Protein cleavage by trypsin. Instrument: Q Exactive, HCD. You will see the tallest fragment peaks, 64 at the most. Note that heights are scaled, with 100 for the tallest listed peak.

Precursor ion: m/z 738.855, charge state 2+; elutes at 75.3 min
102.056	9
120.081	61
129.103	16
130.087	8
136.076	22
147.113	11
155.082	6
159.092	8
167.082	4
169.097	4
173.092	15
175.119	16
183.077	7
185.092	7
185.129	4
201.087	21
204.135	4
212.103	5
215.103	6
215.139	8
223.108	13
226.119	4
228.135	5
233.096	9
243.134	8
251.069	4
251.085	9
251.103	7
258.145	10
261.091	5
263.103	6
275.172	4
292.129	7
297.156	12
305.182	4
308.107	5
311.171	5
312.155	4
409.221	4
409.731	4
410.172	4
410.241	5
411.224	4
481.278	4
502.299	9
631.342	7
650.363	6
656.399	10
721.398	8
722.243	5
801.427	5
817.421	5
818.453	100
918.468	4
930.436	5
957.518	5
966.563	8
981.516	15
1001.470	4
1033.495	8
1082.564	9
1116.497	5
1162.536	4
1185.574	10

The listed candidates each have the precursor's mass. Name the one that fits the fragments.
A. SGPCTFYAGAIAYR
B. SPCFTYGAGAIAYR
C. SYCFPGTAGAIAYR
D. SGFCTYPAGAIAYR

Choose D, SGFCTYPAGAIAYR. Per candidate, the matched b and y ions number 4 for A, 5 for B, 5 for C and 10 for D.

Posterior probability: 99%
Assignments:
818.453,y(8)+
120.081,immonium F
136.076,immonium Y
175.119,y(1)+
981.516,y(9)+
297.156,internal PAGA
1185.574,y(11)+
1082.564,y(10)+
251.085,internal FC
721.398,y(7)+
292.129,b(3)+
650.363,y(6)+
801.427,y(8)-NH3+
308.107,internal GFC
410.241,internal PAGAI
226.119,internal PAG
481.278,internal PAGAIA
409.221,y(3)+
169.097,internal PA
185.129,internal AI
409.731,y(8)++